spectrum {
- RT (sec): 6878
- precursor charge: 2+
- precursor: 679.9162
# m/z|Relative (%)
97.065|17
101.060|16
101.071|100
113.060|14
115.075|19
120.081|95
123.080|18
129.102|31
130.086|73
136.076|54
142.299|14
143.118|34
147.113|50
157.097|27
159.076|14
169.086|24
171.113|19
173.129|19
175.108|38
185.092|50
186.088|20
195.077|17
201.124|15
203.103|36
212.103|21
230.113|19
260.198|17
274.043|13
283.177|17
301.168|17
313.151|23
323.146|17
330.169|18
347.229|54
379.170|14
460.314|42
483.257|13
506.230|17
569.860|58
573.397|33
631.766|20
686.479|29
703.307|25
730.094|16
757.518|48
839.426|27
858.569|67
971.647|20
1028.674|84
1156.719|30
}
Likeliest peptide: TTQGLTALLLSLK (prob. 99%)
Modifications: none; Precursor error: -0.2 ppm; Explained intensity: 66%; Precursor neutral mass: 1357.818 Da
Matched peaks: 101.071 (imm Q), 1028.674 (y10), 130.086 (y1-NH3), 858.569 (y8), 569.860 (y11-H2O++), 347.229 (y3), 147.113 (y1), 185.092 (b2-H2O), 757.518 (y7), 460.314 (y4), 175.108 (a2), 203.103 (b2), 143.118 (internal-GL-CO), 573.397 (y5), 129.102 (y1-H2O), 1156.719 (y11), 686.479 (y6), 313.151 (b3-H2O), 212.103 (internal-TQ-H2O), 971.647 (y9), 186.088 (internal-QG), 171.113 (internal-GL), 230.113 (internal-TQ), 173.129 (internal-LS-CO), 260.198 (y2), 201.124 (internal-LS), 483.257 (b5-H2O)

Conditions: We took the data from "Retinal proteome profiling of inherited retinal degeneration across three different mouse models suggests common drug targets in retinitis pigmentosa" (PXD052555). The sample analysed here came from Mus musculus. Conditions of this sample: material: retina; genotype: Pde6b rd10 homozygous; health: retinitis pigmentosa model; time: postnatal day 38; setting: dark rearing to postnatal day 28, then cyclic light rearing for 9 days; sex: male. Protease used: trypsin. Fragmentation by HCD; spectra measured on Q Exactive.